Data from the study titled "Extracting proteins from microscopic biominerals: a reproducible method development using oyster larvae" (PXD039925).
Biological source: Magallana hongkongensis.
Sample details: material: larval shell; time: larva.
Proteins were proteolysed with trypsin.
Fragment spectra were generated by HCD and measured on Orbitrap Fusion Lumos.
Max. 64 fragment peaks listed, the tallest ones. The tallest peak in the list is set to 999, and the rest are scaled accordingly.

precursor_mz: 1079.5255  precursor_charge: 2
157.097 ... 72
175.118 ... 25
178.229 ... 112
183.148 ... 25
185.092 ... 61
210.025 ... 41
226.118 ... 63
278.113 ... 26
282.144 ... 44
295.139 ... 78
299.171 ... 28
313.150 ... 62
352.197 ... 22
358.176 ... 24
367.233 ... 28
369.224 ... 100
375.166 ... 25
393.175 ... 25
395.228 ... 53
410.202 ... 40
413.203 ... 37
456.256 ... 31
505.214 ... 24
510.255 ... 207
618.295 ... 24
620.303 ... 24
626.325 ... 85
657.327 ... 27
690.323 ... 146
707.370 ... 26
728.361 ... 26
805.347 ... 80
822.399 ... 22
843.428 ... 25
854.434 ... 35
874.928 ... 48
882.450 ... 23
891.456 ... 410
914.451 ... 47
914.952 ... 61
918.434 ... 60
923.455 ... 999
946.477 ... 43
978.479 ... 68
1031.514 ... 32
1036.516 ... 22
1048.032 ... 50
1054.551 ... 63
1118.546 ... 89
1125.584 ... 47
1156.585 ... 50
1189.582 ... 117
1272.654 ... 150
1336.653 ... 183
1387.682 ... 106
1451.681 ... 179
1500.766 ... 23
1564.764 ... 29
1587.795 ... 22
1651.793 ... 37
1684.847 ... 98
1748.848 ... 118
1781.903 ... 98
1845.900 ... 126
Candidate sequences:
1) SPQPPSLN(deam)FASLLDSM(ox)SPPR (99%)
Chemical formula: C94H148N24O32S; Cleavages seen: 16 of 19; Precursor neutral mass: 2157.036 Da
Marked peaks: 175.118 is y1+ +R, 369.224 is y3+ +PP, 456.256 is y4+ +S, 690.323 is y6+ +SM(ox), 805.347 is y7+ +D, 918.434 is y8+ +L, 1031.514 is y9+ +L, 1118.546 is y10+ +S, 1189.582 is y11+ +A, 1336.653 is y12+ +F, 1451.681 is y13+ +N(deam), 1564.764 is y14+ +L, 1651.793 is y15+ +S, 1748.848 is y16+ +P, 874.928 is y16++, 1845.900 is y17+ +P, 923.455 is y17++, 185.092 is b2+ +SP, 313.150 is b3+ +Q, 410.202 is b4+ +P, 707.370 is b7+ +PSL, 822.399 is b8+ +N(deam), 352.197 is y3-NH3+, 626.325 is y6-CH4SO+, 854.434 is y8-CH4SO+, 1054.551 is y10-CH4SO+, 1125.584 is y11-CH4SO+, 1272.654 is y12-CH4SO+, 1387.682 is y13-CH4SO+, 1500.766 is y14-CH4SO+, 1587.795 is y15-CH4SO+, 1684.847 is y16-CH4SO+, 1781.903 is y17-CH4SO+, 891.456 is y17-CH4SO++, 914.451 is y17-H2O++, 978.479 is y18-H2O++, 295.139 is b3-H2O+, 393.175 is b4-NH3+, 157.097 is a2+, 226.118 is PQ internal, 282.144 is PPS internal, 395.228 is PPSL internal, 413.203 is PSLN(deam) internal, 510.255 is PPSLN(deam) internal, 657.327 is PPSLN(deam)F internal, 914.952 is y17-H2O++ 13C